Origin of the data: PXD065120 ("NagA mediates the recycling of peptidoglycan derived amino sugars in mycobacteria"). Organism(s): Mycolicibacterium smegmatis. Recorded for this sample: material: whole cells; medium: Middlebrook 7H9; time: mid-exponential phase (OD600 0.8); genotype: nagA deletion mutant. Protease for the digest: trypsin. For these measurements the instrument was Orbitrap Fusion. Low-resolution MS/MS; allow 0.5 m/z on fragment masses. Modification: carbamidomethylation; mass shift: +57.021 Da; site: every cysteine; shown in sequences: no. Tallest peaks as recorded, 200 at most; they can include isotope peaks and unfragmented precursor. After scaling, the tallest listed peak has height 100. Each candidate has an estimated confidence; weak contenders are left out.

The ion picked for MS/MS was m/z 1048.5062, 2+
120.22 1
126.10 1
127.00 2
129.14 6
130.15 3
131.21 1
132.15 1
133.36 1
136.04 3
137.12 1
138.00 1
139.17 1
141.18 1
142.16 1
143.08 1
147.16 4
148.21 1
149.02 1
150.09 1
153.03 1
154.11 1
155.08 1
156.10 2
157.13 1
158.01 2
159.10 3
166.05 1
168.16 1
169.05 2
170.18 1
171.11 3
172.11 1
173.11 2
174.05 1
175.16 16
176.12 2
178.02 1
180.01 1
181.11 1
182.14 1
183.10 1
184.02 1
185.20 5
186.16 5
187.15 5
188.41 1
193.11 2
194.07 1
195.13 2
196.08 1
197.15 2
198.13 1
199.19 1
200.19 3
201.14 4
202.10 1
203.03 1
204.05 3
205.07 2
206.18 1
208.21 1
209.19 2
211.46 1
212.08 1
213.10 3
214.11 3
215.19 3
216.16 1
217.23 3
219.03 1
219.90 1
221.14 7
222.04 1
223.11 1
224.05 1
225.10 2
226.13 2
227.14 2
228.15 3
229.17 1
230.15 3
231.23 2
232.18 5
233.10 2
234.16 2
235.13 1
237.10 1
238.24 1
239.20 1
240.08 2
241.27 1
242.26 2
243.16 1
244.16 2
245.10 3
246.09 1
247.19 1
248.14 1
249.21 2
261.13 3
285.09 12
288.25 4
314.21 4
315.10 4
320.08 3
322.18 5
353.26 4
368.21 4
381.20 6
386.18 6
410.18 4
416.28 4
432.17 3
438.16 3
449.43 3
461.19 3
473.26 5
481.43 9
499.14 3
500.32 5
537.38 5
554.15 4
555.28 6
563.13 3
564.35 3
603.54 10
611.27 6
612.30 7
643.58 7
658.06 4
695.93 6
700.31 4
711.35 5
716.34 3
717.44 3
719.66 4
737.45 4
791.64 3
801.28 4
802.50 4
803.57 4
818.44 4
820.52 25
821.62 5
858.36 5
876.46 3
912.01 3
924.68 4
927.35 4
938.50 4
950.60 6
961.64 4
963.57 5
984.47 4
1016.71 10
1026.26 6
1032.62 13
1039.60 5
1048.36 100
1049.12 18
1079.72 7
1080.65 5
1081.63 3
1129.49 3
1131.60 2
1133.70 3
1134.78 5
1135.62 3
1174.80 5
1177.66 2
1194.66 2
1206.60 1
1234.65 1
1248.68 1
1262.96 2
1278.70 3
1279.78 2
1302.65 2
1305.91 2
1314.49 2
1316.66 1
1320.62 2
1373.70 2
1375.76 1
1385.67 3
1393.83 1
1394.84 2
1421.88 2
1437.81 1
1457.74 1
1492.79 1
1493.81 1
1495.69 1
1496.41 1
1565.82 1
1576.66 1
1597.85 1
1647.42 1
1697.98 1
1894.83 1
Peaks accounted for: y1 at 175.16, y2 at 288.25, y5 at 473.26, y8 at 820.52, y10 at 1032.62, y11 at 1131.60, y12 at 1278.70, y13 at 1393.83, b2 at 285.09, b3 at 386.18, b4 at 499.14, b7 at 818.44, b12 at 1373.70, b18++ at 961.64, y13-H2O at 1375.76, b3-H2O at 368.21, precursor-H2O++ at 1039.60, y8 M+1 at 821.62, y12 M+1 at 1279.78
Match: M[Oxidation]HTLGM[Oxidation]DFVPDPIHAGGLR, 99%
Modifications: oxidation on M1 and oxidation on M6
Theoretical neutral mass: 2094.9979 Da
Mass error: -0.0 ppm
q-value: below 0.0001
From protein: tryptophan synthase (MSMEI_3224, I7G1M3)
Position in protein: 326-344
Precursor neutral mass: 2094.998 Da